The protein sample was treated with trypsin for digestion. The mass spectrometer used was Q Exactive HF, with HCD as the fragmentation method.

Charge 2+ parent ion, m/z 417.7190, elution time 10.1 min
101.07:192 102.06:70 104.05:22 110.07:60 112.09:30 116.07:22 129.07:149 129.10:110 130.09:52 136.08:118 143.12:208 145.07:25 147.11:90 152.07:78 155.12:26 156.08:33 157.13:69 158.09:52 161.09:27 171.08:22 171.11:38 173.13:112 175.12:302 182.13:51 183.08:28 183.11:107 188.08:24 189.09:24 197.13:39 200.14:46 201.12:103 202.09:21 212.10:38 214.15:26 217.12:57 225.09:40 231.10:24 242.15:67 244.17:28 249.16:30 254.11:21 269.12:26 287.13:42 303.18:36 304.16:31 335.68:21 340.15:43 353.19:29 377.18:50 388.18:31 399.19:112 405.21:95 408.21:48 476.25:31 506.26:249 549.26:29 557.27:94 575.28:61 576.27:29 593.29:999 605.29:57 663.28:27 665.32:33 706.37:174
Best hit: GAISTTER (confidence 99%)
Formula: C33H59N11O14
Calculated monoisotopic mass: 833.4243 Da
Explained intensity: 60%
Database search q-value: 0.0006
Observed mass: 833.423 Da
Peak assignments: 101.07 -> a2; 102.06 -> imm E; 112.09 -> imm R-NH3; 129.07 -> b2; 158.09 -> y1-NH3; 161.09 -> ST-CO internal; 171.08 -> ST-H2O internal; 173.13 -> IS-CO internal; 175.12 -> y1; 183.11 -> IS-H2O internal; 189.09 -> ST internal; 201.12 -> IS internal; 214.15 -> a3; 231.10 -> TE internal; 242.15 -> b3; 287.13 -> y2-NH3; 304.16 -> y2; 388.18 -> y3-NH3; 405.21 -> y3; 506.26 -> y4; 575.28 -> y5-H2O; 576.27 -> y5-NH3; 593.29 -> y5; 706.37 -> y6